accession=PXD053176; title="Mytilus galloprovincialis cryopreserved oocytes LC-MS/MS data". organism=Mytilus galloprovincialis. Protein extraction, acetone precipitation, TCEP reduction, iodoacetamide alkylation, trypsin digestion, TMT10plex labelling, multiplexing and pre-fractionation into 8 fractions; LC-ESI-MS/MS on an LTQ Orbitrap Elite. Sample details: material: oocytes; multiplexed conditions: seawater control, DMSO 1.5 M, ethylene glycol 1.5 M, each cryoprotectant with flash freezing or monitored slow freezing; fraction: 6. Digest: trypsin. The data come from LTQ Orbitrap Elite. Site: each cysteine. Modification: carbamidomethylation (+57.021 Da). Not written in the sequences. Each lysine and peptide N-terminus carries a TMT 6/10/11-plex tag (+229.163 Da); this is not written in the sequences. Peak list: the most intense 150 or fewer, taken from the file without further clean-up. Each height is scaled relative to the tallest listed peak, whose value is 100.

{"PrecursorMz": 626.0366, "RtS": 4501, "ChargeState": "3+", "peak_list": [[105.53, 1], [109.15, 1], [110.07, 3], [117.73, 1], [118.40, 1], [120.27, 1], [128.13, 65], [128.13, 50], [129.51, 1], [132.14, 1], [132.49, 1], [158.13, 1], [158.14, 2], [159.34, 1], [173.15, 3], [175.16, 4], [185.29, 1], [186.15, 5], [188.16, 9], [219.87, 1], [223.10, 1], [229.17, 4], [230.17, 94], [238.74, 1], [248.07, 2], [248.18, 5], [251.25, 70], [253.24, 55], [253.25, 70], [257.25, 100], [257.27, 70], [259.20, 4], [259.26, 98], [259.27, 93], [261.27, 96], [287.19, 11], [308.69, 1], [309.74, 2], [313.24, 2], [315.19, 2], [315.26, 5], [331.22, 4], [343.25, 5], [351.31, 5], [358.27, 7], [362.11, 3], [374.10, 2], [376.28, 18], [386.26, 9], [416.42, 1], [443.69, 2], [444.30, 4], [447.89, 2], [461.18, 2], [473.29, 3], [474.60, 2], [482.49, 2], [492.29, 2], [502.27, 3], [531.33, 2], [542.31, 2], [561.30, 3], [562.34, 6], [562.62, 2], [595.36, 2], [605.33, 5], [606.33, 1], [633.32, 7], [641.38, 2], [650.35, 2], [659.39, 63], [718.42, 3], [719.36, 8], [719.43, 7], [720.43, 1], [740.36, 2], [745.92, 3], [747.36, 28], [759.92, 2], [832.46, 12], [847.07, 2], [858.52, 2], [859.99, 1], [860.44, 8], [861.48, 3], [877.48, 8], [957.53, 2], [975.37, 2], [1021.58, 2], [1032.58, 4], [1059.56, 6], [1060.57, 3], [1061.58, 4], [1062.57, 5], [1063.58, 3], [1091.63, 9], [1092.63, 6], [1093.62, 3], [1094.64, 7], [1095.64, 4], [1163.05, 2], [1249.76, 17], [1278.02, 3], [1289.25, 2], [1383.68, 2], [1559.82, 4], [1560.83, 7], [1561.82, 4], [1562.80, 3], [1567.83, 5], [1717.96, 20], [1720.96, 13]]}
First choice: GVSCNIKPGEK
P(correct): 0.90
Mods: only the fixed ones
Molecular formula: C73[13C]12H145N18[15N]3O23S
Precursor error: +1.2 ppm
Share of listed intensity explained: 30%
Source protein: Uncharacterized protein (MGAL_10B037763, A0A8B6DNW5)
Residues: 990-1000
Organism: Mytilus galloprovincialis
Observed mass: 1875.088 Da
Stretches of unproven order: G9-E10
Labelled peaks: tag ion (230.17); tag reporter (128.13); y4 (659.39); tag reporter (128.13); b5 (747.36); y1 (376.28); a6 (832.46); b1 (287.19); b2 (386.26); b6 (860.44); a5 (719.36); a2 (358.27); b4 (633.32); y3 (562.34); a4 (605.33); a1 (259.20); b3 (473.29); y9(2+) (745.92); y4-18 (641.38); a4+i (606.33)